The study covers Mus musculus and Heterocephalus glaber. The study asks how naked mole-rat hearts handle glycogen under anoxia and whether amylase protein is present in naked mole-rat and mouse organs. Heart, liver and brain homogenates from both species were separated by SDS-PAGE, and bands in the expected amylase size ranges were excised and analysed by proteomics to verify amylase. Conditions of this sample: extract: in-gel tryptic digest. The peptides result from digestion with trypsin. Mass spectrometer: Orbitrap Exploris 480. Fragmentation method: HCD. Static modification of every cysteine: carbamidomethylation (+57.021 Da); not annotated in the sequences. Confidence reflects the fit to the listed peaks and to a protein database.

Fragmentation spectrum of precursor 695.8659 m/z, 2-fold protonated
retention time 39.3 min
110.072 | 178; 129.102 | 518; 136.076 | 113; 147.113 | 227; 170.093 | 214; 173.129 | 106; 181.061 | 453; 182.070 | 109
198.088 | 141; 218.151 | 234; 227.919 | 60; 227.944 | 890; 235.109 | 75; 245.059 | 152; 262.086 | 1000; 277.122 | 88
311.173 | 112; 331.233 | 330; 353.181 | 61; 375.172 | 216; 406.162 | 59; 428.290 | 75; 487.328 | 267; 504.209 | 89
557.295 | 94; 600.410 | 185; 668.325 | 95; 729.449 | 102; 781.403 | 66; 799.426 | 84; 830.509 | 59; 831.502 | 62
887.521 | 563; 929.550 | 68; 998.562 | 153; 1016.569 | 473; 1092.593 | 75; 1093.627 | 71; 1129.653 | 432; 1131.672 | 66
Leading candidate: NM[Oxidation]LQ[Deamidated]GTEIGVLAK
How sure: 99%
Chemical formula: C59H103N15O21S | Monoisotopic mass: 1389.7174 Da | Matched intensity: 62% | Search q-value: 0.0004 | Order taken from the database: N1-M2, G9-V10
Fragment annotation:
129.102: y1-H2O
147.113: y1
198.088: b2-CH4SO
218.151: y2
245.059: b2-NH3
262.086: b2
311.173: b3-CH4SO
331.233: y3
375.172: b3
487.328: y5
504.209: b4
600.410: y6
729.449: y7
830.509: y8
887.521: y9
998.562: y10-H2O
1016.569: y10
1129.653: y11